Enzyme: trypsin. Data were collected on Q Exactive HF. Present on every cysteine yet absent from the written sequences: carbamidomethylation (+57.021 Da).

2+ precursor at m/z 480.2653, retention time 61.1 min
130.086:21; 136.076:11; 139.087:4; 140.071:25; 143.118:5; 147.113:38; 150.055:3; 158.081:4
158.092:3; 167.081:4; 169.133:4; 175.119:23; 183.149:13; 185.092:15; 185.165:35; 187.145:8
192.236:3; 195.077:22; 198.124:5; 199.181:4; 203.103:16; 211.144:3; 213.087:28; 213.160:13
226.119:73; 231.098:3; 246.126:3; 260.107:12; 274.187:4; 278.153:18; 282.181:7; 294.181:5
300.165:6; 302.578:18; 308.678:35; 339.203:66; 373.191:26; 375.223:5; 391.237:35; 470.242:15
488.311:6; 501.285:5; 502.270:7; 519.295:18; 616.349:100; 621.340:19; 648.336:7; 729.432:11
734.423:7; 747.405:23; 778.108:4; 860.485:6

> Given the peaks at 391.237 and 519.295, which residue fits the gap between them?
With a residue mass of 128.059, glutamine (Q) matches the gap of 128.058.

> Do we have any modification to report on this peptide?
None.

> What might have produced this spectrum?
ETLPQLMK (99%)

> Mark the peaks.
130.09: y1-NH3
147.11: y1
203.10: a2
213.09: b2-H2O
231.10: b2
278.15: y2
300.17: y5-NH3^2+
308.68: y5^2+
339.20: internal LPQ
373.19: internal QLM
391.24: y3
470.24: internal PQLM
501.29: y4-H2O
502.27: y4-NH3
519.30: y4
616.35: y5
729.43: y6

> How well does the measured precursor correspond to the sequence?
Theoretical m/z 480.2652; mass error +0.3 ppm.